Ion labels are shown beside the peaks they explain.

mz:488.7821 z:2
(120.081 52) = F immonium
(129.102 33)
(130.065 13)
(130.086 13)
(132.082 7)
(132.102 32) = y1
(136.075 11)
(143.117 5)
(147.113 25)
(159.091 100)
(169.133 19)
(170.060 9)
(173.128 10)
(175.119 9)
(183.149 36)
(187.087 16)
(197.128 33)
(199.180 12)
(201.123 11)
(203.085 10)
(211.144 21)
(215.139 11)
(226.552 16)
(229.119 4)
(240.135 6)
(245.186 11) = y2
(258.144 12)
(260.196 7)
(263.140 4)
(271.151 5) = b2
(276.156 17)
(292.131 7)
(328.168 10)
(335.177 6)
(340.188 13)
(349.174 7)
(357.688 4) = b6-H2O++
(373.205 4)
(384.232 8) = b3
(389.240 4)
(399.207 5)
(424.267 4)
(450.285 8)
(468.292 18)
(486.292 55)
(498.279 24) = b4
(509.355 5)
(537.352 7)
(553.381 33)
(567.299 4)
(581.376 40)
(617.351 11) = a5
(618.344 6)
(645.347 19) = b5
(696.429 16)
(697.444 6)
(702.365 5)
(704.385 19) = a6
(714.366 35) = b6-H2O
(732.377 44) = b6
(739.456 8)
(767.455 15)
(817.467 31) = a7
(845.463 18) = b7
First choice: NRLNFSLL - 98%
PTMs: none; Elemental formula: C44H73N13O12; Theoretical neutral mass: 975.5502 Da; Error: -0.5 ppm; Matched intensity: 29%; Cleavages seen: 6 of 7; Source protein: Peroxiredoxin (Ferpe_0763, H9UBI7); Protein positions: 82-89; Order taken from the database: N1-R2

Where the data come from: Organism(s): Fervidobacterium pennivorans DSM 9078. Digestion protease: trypsin. Run on Orbitrap Exploris 480.